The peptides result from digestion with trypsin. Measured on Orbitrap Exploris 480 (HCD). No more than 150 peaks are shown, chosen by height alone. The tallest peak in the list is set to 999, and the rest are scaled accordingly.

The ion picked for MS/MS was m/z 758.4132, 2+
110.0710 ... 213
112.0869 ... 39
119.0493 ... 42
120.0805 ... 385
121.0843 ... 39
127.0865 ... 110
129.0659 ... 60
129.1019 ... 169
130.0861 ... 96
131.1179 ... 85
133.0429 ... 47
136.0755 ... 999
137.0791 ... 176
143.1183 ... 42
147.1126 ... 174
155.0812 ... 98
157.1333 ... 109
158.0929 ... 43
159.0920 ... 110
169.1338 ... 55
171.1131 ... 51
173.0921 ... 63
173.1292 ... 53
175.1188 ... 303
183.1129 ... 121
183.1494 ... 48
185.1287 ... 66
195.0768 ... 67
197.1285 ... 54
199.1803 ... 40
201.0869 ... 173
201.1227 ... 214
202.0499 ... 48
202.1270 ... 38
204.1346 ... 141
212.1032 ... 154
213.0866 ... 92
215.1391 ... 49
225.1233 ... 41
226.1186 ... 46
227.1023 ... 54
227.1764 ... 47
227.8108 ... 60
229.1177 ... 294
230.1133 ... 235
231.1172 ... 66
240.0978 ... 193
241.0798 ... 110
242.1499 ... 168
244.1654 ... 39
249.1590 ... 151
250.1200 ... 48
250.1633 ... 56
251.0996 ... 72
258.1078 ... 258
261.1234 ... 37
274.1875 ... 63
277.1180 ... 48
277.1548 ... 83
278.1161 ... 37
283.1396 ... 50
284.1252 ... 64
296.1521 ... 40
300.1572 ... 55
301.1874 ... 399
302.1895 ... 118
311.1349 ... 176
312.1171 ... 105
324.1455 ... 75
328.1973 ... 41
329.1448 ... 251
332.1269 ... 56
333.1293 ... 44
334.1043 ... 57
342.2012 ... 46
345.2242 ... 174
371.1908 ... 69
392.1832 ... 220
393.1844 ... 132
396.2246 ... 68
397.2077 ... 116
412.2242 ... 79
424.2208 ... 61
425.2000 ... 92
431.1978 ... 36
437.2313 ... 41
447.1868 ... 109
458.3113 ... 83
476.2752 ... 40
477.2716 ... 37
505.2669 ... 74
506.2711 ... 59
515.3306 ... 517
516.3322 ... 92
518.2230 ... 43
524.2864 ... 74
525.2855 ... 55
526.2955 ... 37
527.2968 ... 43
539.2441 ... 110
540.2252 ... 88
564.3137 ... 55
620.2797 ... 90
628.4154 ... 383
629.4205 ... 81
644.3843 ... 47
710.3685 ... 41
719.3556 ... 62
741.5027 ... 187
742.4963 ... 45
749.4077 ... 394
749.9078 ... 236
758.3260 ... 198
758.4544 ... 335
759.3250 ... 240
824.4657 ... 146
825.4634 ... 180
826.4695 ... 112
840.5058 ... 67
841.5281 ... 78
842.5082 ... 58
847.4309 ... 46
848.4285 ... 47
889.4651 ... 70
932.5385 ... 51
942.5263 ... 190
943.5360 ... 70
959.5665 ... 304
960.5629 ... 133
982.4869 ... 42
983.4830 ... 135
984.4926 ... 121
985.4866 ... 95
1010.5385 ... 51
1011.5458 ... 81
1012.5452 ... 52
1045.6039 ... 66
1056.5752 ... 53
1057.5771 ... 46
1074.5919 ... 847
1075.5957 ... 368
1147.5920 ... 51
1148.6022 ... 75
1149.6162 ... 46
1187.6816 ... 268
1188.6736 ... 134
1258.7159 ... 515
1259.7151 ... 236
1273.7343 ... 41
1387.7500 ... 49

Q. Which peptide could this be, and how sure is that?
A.
1. QEAIDW[Dioxidation]LLGLAVR (confidence 90%)

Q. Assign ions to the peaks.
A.
* 175.1188 = y1
* 274.1875 = y2
* 345.2242 = y3
* 458.3113 = y4
* 515.3306 = y5
* 628.4154 = y6
* 741.5027 = y7
* 959.5665 = y8
* 1074.5919 = y9
* 1187.6816 = y10
* 1258.7159 = y11
* 1387.7500 = y12
* 258.1078 = b2
* 329.1448 = b3
* 158.0929 = y1-NH3
* 328.1973 = y3-NH3
* 1056.5752 = y9-H2O
* 240.0978 = b2-H2O
* 241.0798 = b2-NH3
* 311.1349 = b3-H2O
* 312.1171 = b3-NH3
* 424.2208 = b4-H2O
* 425.2000 = b4-NH3
* 539.2441 = b5-H2O
* 540.2252 = b5-NH3
* 983.4830 = b8-H2O
* 230.1133 = a2
* 749.4077 = p-H2O 2+
* 143.1183 = internal-LG-CO
* 157.1333 = internal-AI-CO
* 171.1131 = internal-LG
* 173.0921 = internal-EA-CO
* 185.1287 = internal-AI
* 199.1803 = internal-LL-CO
* 201.0869 = internal-EA
* 201.1227 = internal-ID-CO
* 227.1764 = internal-LL
* 229.1177 = internal-ID
* 242.1499 = internal-GLA
* 300.1572 = internal-AID
* 334.1043 = internal-DW[Dioxidation]
* 447.1868 = internal-IDW[Dioxidation]
* 518.2230 = internal-AIDW[Dioxidation]
* 112.0869 = R-NH3 immonium
* 159.0920 = W immonium
* 202.1270 = internal-ID-CO iso1
* 231.1172 = a2 iso1
* 516.3322 = y5 iso1
* 629.4205 = y6 iso1
* 749.9078 = p-H2O 2+ iso1
* 960.5629 = y8 iso1
* 984.4926 = b8-H2O iso1
* 1057.5771 = y9-H2O iso1
* 1075.5957 = y9 iso1
* 1259.7151 = y11 iso1

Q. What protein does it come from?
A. RNA transcription, translation and transport factor protein (RTRAF, Q9CQE8), residues 77 to 89.